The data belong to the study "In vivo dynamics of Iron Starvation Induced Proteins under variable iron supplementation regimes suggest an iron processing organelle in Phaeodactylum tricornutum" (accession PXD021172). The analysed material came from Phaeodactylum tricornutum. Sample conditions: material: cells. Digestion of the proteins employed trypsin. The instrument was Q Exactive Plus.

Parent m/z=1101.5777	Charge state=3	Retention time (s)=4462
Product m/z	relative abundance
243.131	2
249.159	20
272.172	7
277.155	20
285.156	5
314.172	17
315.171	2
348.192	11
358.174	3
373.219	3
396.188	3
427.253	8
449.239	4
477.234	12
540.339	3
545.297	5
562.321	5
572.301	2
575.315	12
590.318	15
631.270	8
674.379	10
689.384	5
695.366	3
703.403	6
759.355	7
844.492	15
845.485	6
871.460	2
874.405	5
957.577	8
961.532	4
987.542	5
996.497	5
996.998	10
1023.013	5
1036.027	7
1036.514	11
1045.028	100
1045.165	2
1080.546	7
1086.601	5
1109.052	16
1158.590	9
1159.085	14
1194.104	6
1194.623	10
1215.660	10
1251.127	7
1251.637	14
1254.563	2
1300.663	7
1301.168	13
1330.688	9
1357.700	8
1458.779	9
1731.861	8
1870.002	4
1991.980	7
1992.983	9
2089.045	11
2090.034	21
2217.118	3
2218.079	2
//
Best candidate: YLAELLVNAVGAPPYGTDKDEELGLVTTTPR 99%
Mass error: +0.9 ppm
Bonds covered: 22 of 30
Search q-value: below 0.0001
Organism: Phaeodactylum tricornutum
Identified fragments: 249.16: a2; 272.17: y2; 277.16: b2; 285.16: int VNA; 314.17: int LAE; 348.19: b3; 358.17: int PPY; 373.22: y3; 427.25: int LAEL; 449.24: a4; 477.23: b4; 562.32: a5; 572.30: b5-H2O; 575.32: y5; 590.32: b5; 631.27: int PPYGTD; 674.38: y6; 703.40: b6; 844.49: y8; 957.58: y9; 987.54: b9; 996.50: y18 2+; 997.00: y18 2+ isotope; 1036.03: b20-NH3 2+; 1036.51: y19-NH3 2+; 1045.03: y19 2+; 1080.55: y20 2+; 1109.05: b21 2+; 1158.59: y22 2+; 1159.09: y22 2+ isotope; 1194.10: y23 2+; 1215.66: y11; 1251.13: y24 2+; 1251.64: y24 2+ isotope; 1300.66: y25 2+; 1301.17: y25 2+ isotope; 1330.69: y12; 1458.78: y13; 1731.86: y16; 1991.98: y18; 1992.98: y18 isotope; 2089.05: y19; 2090.03: y19 isotope; 2217.12: b21